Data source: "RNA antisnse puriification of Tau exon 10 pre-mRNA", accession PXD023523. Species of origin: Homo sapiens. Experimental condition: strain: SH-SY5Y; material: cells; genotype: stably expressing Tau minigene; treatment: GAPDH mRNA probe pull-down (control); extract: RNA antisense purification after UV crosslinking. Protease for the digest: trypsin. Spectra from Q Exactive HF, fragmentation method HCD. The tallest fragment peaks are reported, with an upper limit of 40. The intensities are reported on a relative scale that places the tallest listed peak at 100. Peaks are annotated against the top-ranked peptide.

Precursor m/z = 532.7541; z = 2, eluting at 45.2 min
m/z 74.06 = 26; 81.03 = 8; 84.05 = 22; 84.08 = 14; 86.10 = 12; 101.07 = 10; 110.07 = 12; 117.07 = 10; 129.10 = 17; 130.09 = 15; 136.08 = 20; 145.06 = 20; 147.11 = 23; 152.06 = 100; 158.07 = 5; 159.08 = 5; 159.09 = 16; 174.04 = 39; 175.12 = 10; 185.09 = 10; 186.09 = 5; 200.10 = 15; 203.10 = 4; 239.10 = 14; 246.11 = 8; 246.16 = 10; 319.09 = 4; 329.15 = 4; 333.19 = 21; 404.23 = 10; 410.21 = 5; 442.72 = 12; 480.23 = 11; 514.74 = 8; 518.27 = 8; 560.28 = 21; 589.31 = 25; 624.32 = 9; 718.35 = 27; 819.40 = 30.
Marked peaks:
y1 +K	147.11
y2 +W	333.19
y3 +A	404.23
y4 +N	518.27
y5 +A	589.31
y6 +E	718.35
y7 +T	819.40
y7^2	410.21
b2 +SG	145.06
b3 +T	246.11
y1-H2O	129.10
y1-NH3	130.09
y9-H2O^2	480.23
b4-H2O	329.15
a2	117.07
imm(T)	74.06
imm(E-H2O)	84.05
imm(K-NH3)	84.08
imm(W)	159.09
Ranked matches:
1. SGTTEANAWK - 0.99
PTMs: none
Elemental formula: C45H69N13O17
Monoisotopic mass: 1063.4934 Da
Matched intensity: 48%
Protein match: Streptavidin (P22629)
Position in protein: 136-145
Precursor neutral mass: 1063.494 Da
Residues the ladder does not order: S1-G2